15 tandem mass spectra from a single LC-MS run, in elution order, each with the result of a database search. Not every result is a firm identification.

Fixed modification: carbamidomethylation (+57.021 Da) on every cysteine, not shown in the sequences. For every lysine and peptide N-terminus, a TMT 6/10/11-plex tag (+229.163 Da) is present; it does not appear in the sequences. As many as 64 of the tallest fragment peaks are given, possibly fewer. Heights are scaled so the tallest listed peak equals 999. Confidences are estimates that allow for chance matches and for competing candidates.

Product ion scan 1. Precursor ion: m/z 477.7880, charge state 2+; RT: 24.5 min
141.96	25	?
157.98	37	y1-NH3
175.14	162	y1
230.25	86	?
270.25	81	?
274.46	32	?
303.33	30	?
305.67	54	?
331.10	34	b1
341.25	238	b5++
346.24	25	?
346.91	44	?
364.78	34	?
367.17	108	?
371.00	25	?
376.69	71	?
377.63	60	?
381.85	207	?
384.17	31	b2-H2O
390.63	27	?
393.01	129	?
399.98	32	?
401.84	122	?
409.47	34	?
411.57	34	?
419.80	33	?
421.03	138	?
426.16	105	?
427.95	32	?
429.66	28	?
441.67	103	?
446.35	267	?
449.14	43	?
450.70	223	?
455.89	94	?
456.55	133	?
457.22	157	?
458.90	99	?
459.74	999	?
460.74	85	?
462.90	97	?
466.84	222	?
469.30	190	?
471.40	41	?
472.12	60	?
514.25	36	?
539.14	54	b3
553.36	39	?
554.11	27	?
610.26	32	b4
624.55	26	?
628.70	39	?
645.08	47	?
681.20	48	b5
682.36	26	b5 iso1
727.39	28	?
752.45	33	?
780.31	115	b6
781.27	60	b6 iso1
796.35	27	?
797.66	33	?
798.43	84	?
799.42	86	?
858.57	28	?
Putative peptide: TAHAAVR (confidence 0.55)

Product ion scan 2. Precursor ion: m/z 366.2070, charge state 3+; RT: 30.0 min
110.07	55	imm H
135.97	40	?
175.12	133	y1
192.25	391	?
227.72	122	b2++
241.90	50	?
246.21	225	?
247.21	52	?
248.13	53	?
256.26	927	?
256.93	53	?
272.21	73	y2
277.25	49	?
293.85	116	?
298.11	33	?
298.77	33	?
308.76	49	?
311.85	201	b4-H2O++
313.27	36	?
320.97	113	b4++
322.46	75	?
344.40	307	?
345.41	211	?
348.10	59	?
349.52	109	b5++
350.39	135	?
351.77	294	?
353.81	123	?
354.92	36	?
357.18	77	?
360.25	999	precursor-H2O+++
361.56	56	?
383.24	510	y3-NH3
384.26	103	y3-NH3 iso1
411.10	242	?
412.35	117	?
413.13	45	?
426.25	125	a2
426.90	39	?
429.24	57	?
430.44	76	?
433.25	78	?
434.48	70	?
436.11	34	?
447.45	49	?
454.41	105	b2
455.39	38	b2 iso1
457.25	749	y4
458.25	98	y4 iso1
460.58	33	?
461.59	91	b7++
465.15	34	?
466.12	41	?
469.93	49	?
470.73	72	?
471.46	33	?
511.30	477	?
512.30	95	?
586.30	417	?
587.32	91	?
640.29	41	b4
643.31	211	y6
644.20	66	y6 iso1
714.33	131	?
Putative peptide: HSVSGQPR (confidence 0.50); PTSQAHAR (confidence 0.10)
The evidence is split between these peptides.

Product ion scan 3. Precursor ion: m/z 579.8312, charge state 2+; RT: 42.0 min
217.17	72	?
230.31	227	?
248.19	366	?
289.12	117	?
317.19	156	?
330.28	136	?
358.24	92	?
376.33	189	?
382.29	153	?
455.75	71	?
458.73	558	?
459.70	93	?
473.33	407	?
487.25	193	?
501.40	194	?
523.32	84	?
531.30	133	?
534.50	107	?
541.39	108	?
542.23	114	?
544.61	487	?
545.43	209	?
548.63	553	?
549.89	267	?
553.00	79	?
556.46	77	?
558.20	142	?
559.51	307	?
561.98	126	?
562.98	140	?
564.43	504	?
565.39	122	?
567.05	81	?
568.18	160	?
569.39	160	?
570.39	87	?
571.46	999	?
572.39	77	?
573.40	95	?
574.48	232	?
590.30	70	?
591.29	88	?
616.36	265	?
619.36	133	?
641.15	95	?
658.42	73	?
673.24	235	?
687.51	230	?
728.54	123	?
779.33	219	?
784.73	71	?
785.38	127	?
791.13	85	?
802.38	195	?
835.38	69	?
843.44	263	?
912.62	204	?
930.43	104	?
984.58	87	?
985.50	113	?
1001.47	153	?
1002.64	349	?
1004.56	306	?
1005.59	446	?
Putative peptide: unknown

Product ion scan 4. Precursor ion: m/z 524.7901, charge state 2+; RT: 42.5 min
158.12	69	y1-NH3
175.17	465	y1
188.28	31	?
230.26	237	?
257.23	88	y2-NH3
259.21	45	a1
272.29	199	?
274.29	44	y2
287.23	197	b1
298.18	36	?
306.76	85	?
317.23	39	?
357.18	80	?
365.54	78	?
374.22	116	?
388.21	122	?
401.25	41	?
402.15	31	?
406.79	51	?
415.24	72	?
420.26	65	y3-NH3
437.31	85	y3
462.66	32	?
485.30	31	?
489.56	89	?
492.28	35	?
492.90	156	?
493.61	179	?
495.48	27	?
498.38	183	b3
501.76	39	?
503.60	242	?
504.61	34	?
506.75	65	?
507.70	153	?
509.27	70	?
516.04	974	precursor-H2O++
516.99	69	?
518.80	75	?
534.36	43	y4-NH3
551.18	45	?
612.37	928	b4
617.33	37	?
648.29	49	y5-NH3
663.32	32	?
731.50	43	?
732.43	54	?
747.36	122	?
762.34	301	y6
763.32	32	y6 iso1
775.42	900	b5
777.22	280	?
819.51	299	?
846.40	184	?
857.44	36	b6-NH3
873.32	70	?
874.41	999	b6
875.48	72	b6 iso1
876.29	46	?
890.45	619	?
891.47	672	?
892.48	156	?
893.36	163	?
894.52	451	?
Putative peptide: GPNNYVR (confidence 0.85)

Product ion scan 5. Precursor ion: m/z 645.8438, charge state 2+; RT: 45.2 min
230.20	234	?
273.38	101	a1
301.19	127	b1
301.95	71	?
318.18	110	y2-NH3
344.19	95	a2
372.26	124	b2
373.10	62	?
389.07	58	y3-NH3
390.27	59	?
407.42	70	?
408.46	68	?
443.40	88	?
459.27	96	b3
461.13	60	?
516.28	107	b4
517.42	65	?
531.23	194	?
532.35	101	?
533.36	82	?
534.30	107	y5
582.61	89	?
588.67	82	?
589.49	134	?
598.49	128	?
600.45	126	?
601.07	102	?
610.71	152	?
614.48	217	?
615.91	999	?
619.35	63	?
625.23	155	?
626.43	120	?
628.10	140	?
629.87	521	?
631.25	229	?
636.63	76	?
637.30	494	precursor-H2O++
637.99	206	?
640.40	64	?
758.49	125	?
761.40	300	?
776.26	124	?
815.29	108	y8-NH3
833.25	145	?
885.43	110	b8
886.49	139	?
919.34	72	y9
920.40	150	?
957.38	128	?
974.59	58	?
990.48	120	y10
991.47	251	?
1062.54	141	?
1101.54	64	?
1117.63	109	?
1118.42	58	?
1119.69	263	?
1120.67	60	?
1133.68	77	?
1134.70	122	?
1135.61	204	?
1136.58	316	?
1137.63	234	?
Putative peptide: AASGQLGAACR (confidence 0.85)

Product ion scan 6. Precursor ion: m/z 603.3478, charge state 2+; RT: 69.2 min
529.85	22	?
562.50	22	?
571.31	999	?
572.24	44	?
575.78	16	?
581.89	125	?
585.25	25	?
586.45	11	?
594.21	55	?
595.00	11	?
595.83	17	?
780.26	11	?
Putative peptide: SLM(+15.99)QVNLR (confidence 0.60)

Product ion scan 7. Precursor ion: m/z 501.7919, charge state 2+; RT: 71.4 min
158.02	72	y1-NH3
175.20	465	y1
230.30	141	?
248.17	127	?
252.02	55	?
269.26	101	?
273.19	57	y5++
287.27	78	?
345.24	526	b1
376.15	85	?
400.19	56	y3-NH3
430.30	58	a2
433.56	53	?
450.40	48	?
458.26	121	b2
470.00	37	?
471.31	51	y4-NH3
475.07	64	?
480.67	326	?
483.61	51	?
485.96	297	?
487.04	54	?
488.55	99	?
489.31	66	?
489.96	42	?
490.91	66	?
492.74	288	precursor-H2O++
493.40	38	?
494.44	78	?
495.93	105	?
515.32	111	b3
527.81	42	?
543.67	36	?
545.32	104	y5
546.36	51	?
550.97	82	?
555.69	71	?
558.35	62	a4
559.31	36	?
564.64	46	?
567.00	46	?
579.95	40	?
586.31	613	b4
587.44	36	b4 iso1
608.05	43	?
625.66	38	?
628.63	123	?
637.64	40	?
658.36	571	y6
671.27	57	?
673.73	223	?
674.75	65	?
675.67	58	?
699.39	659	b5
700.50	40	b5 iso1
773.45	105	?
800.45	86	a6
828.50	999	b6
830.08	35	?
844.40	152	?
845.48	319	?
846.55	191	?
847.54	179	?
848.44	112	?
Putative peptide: DLGALER (confidence 0.90)

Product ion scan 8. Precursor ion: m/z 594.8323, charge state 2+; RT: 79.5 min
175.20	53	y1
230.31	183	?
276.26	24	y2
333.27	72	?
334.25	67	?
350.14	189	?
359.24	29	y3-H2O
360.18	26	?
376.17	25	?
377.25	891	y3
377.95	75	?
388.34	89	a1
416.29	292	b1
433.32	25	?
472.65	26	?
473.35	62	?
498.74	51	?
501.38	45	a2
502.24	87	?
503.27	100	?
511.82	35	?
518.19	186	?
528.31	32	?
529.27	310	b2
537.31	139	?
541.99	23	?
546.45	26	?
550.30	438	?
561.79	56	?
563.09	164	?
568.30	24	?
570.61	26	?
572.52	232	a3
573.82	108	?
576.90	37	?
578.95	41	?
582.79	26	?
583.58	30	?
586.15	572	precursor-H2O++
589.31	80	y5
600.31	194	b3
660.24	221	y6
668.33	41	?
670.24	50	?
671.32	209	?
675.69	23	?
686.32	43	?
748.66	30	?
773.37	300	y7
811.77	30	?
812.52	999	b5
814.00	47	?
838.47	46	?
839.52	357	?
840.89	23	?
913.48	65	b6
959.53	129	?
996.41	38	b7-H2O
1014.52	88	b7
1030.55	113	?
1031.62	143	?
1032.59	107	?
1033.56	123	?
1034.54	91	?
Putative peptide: WIAPDTTR (confidence 0.85)

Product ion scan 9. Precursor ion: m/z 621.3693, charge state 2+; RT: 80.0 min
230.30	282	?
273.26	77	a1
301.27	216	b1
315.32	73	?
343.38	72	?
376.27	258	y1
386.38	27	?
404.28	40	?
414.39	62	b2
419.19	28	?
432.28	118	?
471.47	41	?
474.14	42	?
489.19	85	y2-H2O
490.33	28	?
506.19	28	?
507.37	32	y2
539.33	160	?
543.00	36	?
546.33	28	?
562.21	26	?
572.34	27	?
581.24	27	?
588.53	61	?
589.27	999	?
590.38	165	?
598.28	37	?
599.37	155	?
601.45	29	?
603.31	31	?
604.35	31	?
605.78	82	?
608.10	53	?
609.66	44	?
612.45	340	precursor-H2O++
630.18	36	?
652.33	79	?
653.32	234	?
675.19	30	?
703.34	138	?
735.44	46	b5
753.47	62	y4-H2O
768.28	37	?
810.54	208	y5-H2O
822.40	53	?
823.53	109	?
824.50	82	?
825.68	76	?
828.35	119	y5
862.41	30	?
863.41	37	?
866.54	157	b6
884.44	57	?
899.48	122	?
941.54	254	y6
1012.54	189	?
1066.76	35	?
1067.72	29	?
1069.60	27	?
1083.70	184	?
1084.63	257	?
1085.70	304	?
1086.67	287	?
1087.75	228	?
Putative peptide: AIGYTMK (confidence 0.90)

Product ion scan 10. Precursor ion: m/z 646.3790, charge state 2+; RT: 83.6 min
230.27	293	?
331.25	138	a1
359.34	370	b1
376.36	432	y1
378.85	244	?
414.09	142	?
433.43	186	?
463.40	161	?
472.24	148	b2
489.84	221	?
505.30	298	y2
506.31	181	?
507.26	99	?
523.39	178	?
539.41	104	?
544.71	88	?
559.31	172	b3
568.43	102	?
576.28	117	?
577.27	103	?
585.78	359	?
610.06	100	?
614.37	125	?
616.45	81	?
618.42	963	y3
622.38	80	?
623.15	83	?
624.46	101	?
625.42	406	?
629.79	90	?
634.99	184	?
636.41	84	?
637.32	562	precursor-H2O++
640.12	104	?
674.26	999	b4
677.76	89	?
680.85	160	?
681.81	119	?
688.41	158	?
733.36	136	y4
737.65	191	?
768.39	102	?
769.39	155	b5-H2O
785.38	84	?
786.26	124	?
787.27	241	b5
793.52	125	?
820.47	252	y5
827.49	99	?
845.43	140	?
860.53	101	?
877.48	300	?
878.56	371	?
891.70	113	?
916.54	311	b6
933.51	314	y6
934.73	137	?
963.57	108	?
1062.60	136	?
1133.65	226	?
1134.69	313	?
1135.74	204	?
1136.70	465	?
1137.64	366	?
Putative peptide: ELSDLEK (confidence 0.95)

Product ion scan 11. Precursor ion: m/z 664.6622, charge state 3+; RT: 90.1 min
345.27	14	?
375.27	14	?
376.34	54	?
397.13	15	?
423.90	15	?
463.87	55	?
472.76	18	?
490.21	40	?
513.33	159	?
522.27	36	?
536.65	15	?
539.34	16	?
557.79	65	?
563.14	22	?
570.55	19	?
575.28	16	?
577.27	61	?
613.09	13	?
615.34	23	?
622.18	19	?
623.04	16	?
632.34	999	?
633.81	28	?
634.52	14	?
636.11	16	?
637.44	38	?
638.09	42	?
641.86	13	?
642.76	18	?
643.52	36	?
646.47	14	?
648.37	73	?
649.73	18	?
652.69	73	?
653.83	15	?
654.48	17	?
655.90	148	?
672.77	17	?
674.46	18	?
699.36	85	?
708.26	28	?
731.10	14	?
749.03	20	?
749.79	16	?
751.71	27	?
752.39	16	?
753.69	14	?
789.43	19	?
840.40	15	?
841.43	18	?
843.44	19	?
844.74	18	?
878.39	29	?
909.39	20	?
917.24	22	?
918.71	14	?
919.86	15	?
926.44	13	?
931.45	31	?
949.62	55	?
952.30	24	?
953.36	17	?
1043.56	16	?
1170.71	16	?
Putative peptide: unassigned

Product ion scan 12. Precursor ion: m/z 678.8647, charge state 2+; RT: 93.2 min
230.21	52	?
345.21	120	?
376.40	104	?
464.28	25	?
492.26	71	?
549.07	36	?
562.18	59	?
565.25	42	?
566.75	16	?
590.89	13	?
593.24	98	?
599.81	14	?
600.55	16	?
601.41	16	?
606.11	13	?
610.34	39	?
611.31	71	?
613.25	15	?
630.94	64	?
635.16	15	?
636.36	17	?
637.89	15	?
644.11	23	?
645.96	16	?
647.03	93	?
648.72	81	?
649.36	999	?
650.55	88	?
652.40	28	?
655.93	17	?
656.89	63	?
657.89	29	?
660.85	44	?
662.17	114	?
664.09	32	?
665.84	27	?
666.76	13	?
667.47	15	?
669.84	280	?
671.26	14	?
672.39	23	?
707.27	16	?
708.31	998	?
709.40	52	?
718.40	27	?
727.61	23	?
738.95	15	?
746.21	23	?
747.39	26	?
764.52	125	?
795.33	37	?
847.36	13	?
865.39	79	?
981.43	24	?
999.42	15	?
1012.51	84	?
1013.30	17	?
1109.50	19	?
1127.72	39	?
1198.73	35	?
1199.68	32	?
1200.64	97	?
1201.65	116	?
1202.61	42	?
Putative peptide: unassigned

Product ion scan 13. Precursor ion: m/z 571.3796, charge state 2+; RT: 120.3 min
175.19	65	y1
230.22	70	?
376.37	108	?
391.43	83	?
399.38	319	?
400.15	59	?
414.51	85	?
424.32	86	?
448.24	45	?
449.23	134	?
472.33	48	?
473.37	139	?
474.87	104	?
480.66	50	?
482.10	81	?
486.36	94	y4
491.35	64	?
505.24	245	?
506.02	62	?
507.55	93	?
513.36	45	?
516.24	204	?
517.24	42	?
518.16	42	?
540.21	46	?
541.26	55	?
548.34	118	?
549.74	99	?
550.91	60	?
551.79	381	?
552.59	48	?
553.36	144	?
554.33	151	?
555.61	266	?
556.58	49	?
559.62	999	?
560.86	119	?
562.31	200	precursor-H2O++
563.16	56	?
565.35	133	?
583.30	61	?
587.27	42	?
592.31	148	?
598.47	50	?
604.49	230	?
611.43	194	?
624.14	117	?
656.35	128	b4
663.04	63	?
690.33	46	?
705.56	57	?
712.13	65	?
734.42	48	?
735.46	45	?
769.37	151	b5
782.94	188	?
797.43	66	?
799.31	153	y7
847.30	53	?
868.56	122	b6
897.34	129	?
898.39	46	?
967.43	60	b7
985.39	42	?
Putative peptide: LALELVVR (confidence 0.70)

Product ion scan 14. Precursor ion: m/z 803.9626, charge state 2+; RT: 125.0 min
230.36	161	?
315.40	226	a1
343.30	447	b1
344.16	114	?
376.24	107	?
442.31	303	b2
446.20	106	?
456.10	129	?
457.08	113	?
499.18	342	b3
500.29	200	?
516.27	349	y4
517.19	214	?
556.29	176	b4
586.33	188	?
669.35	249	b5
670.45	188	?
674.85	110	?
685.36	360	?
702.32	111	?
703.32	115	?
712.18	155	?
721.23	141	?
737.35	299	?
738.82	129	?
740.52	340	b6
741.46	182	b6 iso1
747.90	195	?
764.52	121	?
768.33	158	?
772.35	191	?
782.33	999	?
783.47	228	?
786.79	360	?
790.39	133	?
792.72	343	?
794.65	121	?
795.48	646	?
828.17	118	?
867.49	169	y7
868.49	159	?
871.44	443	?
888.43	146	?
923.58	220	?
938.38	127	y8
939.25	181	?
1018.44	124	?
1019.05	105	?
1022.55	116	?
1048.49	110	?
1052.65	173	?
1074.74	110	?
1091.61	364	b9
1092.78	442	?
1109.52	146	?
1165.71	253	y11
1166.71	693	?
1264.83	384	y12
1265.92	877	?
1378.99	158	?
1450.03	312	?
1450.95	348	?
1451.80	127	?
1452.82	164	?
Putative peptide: LVGGLASYTPPFR (confidence 0.80)

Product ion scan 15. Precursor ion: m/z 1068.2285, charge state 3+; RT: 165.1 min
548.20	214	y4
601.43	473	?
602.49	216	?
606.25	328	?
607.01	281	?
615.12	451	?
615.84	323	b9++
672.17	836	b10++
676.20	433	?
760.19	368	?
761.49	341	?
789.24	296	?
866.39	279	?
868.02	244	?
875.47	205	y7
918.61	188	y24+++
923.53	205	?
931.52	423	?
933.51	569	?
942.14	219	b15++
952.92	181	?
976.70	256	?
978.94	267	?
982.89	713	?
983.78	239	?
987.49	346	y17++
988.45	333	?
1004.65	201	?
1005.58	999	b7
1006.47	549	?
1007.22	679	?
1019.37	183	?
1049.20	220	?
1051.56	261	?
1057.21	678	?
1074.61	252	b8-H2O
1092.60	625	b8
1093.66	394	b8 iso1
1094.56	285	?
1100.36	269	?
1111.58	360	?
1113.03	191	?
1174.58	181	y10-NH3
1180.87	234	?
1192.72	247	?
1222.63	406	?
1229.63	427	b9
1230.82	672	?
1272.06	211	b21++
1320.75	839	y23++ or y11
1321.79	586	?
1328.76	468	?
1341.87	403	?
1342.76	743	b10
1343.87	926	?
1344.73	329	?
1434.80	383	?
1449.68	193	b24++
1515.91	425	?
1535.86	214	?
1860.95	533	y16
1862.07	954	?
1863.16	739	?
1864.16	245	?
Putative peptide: YGLILTDSHLPTQTLEQGMDVLEIMR (confidence 0.99)

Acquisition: The sample is from Paratrimastix pyriformis. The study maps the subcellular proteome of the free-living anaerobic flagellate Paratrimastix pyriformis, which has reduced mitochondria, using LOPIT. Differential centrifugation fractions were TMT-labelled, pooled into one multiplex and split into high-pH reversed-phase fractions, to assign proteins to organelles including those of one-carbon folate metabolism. Experimental condition: material: cells; tmt channels: differential centrifugation subcellular fractions (LOPIT). Protease: trypsin. Recorded with CID fragmentation (instrument: Orbitrap Fusion). Fragment masses are of low resolution, good to about 0.5 m/z.